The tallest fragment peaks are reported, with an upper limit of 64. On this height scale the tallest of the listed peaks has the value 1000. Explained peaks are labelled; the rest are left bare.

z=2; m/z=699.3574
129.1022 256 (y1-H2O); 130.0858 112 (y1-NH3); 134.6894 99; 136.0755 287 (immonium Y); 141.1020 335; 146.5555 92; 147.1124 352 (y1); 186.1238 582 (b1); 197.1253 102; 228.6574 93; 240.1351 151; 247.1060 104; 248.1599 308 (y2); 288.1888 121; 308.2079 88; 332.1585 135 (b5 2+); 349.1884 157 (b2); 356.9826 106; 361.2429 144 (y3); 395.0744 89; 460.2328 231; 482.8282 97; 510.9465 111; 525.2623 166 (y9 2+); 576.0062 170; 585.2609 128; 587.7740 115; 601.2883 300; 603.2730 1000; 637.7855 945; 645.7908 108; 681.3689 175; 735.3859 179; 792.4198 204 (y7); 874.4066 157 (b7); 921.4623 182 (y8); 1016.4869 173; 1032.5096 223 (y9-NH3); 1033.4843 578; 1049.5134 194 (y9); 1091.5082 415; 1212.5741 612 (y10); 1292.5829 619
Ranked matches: {"(+57.02)-KYQEGPNYITK": "45%", "K(+57.02)YQEGPNYITK": "45%"}
Measured neutral mass: 1396.700 Da

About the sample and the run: Biological source: Flavobacterium johnsoniae. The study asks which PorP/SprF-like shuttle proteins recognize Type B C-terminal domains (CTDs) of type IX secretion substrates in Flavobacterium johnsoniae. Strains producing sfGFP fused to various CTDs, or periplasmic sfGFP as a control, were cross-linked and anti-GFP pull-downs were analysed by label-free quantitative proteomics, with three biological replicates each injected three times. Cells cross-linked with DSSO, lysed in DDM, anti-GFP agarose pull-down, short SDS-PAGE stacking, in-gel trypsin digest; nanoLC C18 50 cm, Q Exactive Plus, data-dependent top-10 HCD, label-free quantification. Experimental condition: strain: CJ1827 (streptomycin-resistant derivative of ATCC 17061); material: cell lysate; medium: Casitone Yeast Extract (CYE); extract: anti-GFP co-immunoprecipitation after DSSO cross-linking. The proteins had been digested by trypsin. Instrument used: Q Exactive Plus. These are deconvoluted peaks, so an ion of higher charge, the precursor included, can appear at its 1+ m/z.